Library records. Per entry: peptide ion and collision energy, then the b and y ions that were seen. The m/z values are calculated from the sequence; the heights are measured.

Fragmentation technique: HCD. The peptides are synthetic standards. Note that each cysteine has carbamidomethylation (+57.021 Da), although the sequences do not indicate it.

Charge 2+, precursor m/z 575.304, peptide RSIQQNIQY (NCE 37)
182.081 20 y1
243.145 7 b4^2+
244.140 4 b2
307.174 4 b5^2+
310.140 6 y2
357.224 28 b3
364.196 7 b6^2+
420.738 7 b7^2+
485.283 50 b4
613.342 36 b5
727.385 100 b6
840.469 25 b7
968.527 10 b8

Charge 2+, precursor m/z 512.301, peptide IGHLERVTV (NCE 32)
110.071 33 imm H
118.086 12 y1
171.113 4 b2
219.134 7 y2
308.172 35 b3
353.703 8 b6^2+
403.238 5 b7^2+
421.256 4 b4
427.248 100 y7^2+
453.761 13 b8^2+
455.759 66 y8^2+
474.303 9 y4
603.346 45 y5
716.430 92 y6
805.468 3 b7
853.489 10 y7
906.516 4 b8
910.510 17 y8

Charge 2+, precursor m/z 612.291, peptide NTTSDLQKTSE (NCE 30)
148.060 28 y1
216.098 100 b2
235.092 44 y2
317.146 6 b3
336.140 12 y3
404.178 1 b4
454.222 1 y8^2+
464.235 62 y4
504.746 5 y9^2+
519.205 8 b5
555.270 4 y10^2+
592.294 34 y5
632.289 7 b6
705.378 29 y6
820.405 34 y7
888.442 3 b8
907.437 71 y8
989.490 15 b9
1008.484 82 y9
1076.522 4 b10
1109.532 3 y10

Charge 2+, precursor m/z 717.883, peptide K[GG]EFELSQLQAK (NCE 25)
147.113 18 y1
218.150 21 y2
346.208 12 y3
372.188 52 b2
459.293 15 y4
519.256 22 b3
587.351 7 y5
648.299 19 b4
674.383 44 y6
761.383 24 b5
787.467 37 y7
916.510 35 y8
976.473 13 b7
1063.578 100 y9
1089.557 14 b8
1192.621 17 y10
1288.653 13 b10

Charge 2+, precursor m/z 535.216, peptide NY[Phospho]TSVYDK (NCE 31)
147.113 29 y1
262.140 54 y2
358.080 61 b2
425.203 99 y3
459.128 11 b3
524.271 21 y4
546.160 5 b4
611.304 55 y5
645.228 2 b5
712.351 100 y6
955.381 41 y7

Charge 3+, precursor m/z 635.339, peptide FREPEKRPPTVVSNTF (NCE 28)
166.086 36 y1
267.134 23 y2
304.177 1 b2
433.219 2 b3
472.259 6 b7^2+
559.304 4 y10^2+
567.277 1 y5
619.836 4 b10^2+
659.315 8 b5
669.370 36 b11^2+
718.904 66 b12^2+
762.420 33 b13^2+
819.442 100 b14^2+
869.965 34 b15^2+
943.511 1 b7

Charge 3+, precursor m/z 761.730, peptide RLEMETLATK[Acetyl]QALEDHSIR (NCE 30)
175.119 20 y1
288.203 4 y2
314.164 4 y5^2+
375.235 18 y3
380.687 2 b6^2+
399.235 3 b3
435.227 20 y7^2+
437.229 3 b7^2+
470.746 16 y8^2+
472.747 4 b8^2+
512.294 52 y4
523.271 5 b9^2+
534.775 14 y9^2+
608.324 12 b10^2+
619.828 26 y10^2+
627.321 35 y5
659.318 17 b5
670.352 21 y11^2+
672.353 9 b11^2+
705.870 11 y12^2+
707.872 41 b12^2+
756.363 77 y6
760.366 43 b6
762.412 42 y13^2+
869.448 81 y7
873.450 46 b7
886.448 3 b15^2+
940.485 100 y8
944.487 76 b8
954.978 4 b16^2+
1045.535 56 b9
1064.041 4 y18^2+
1068.543 99 y9
1215.640 28 b10
1238.649 36 y10
1339.696 18 y11
1343.699 9 b11
1414.736 8 b12

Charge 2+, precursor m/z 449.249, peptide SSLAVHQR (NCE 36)
175.071 17 b2
175.119 33 y1
288.155 17 b3
303.178 21 y2
305.675 13 y5^2+
359.193 7 b4
362.217 6 y6^2+
405.733 1 y7^2+
440.236 61 y3
539.305 57 y4
610.342 100 y5
723.426 27 y6
810.458 5 y7

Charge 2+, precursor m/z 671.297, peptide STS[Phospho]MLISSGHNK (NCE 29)
147.113 6 y1
189.087 9 b2
261.156 12 y2
356.085 10 b3
398.215 6 y3
428.238 6 y8^2+
455.236 11 y4
487.126 4 b4
542.268 22 y5
577.257 7 y10^2+
600.210 9 b5
629.300 100 y6
742.384 98 y7
855.468 43 y8
986.509 25 y9
1153.507 6 y10

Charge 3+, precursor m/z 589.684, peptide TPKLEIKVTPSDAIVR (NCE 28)
175.119 7 y1
199.108 11 b2
274.187 1 y2
327.203 8 b3
379.214 70 y7^2+
387.271 2 y3
405.758 12 b7^2+
429.738 24 y8^2+
440.287 7 b4
455.292 36 b8^2+
458.309 13 y4
505.816 50 b9^2+
543.319 8 y10^2+
554.342 2 b10^2+
569.329 21 b5
573.336 8 y5
597.858 2 b11^2+
599.861 15 y11^2+
655.372 9 b12^2+
660.367 14 y6
664.383 11 y12^2+
682.413 22 b6
690.890 2 b13^2+
720.925 21 y13^2+
747.432 2 b14^2+
757.420 100 y7
784.972 19 y14^2+
810.508 11 b7
833.499 2 y15^2+
858.468 36 y8
909.577 7 b8
957.536 14 y9
1010.624 8 b9
1085.631 1 y10